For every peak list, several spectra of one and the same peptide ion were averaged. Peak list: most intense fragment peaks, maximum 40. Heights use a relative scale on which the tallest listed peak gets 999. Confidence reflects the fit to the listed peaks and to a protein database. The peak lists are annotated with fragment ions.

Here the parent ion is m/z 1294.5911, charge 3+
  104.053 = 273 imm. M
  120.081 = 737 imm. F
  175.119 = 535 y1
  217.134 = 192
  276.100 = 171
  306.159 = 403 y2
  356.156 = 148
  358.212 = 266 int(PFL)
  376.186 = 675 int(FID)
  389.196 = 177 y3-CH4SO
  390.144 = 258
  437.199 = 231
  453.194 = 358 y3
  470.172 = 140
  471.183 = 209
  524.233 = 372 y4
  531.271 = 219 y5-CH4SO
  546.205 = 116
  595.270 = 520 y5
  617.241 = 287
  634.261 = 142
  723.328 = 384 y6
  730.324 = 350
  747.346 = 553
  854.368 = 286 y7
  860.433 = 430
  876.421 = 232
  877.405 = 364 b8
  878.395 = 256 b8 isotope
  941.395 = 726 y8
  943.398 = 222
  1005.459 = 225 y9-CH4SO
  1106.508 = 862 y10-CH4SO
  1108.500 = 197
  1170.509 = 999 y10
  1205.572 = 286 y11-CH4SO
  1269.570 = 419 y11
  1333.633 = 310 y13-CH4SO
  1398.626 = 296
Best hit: SGM[+15.9949]N[+0.9840]PFLLDSEDVFIDLLTDSGTGAVTQSMQAAM[+15.9949]MR (confidence 50%) or SGM[+15.9949]N[+0.9840]PFLLDSEDVFIDLLTDSGTGAVTQSMQAAMM[+15.9949]R (confidence 35%)
Too few site-determining ions to place the modification firmly.

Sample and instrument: The sample material stems from Escherichia coli. How were the ions fragmented? By HCD.